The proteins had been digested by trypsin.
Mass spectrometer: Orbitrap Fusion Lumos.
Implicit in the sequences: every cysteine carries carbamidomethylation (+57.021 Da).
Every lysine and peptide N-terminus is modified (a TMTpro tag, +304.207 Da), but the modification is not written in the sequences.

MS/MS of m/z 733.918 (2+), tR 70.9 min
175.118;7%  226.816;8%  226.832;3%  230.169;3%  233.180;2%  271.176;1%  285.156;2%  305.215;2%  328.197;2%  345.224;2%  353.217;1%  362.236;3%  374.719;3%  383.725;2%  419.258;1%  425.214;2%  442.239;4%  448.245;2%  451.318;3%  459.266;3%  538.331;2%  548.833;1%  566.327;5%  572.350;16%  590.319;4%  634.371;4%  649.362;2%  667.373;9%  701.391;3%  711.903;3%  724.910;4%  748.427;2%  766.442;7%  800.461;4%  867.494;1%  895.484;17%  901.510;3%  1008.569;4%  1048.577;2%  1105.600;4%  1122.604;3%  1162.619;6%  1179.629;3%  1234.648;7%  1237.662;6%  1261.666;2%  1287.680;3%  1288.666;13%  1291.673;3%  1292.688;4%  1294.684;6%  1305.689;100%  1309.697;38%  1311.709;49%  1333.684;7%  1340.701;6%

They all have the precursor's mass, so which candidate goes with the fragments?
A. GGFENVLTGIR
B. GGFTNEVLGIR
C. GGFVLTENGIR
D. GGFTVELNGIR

Candidate D, GGFTVELNGIR.

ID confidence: almost certain, 99%
Peak labels:
  175.118 y1
  345.224 y3
  459.266 y4
  572.350 y5
  701.391 y6
  800.461 y7
  901.510 y8
  1048.577 y9
  1105.600 y10
  362.236 b1
  419.258 b2
  566.327 b3
  667.373 b4
  766.442 b5
  895.484 b6
  1008.569 b7
  1122.604 b8
  1179.629 b9
  271.176 y2-NH3
  328.197 y3-NH3
  442.239 y4-NH3
  649.362 b4-H2O
  748.427 b5-H2O
  538.331 a3
  867.494 a6
  724.910 p-H2O^2
  285.156 int(LNG)
  305.215 tag ion